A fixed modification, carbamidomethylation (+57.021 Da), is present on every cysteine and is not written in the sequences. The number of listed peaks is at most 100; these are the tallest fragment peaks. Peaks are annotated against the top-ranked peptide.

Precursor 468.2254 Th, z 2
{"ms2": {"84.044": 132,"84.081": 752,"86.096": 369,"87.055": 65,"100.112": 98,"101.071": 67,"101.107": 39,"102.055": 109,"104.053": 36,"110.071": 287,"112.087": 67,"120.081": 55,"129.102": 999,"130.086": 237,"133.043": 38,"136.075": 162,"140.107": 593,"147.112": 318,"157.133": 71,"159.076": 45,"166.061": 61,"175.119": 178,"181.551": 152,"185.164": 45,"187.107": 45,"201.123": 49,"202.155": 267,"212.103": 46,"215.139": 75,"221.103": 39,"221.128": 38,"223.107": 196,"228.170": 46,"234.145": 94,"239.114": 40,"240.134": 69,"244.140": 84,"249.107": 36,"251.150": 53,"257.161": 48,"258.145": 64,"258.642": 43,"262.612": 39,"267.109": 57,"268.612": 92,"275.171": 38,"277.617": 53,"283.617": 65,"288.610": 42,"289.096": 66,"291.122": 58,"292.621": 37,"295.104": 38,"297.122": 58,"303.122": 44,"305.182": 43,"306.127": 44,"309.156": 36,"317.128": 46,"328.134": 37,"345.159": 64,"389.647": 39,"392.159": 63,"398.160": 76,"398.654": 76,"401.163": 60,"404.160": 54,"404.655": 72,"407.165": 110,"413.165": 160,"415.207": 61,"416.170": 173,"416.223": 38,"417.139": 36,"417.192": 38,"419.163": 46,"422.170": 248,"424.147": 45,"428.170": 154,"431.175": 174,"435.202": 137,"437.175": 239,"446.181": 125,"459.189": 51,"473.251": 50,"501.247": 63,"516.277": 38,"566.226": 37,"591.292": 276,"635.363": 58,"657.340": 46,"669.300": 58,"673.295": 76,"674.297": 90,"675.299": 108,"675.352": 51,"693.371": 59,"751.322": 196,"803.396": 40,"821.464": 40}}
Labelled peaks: 147.112 [y1]; 275.171 [y2]; 435.202 [y3]; 591.292 [y5]; 751.322 [y6]; 345.159 [b2]; 501.247 [b4]; 129.102 [y1-H2O]; 130.086 [y1-NH3]; 257.161 [y2-H2O]; 258.145 [y2-NH3]; 417.192 [y3-H2O]; 328.134 [b2-NH3]; 157.133 [a1]; 473.251 [a4]; 84.044 [imm. Q-NH3]; 84.081 [imm. K-NH3]; 101.071 [imm. Q]; 101.107 [imm. K]; 133.043 [imm. C(cam)]
Likeliest peptide: K(prop)CGVCQK
ID confidence: 40%
Neutral mass: 934.436 Da

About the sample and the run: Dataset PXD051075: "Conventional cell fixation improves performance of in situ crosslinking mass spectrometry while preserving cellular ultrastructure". Species listed for the study: Escherichia coli and Homo sapiens. Experimental condition: strain: A549; material: cells; treatment: no fixation; dose: 1 mM labeling reagent; time: 30 min labeling; medium: Ham's F-12K with 10% FBS. The peptides come from proteins digested with trypsin. Instrument = Orbitrap Eclipse; fragmentation = HCD.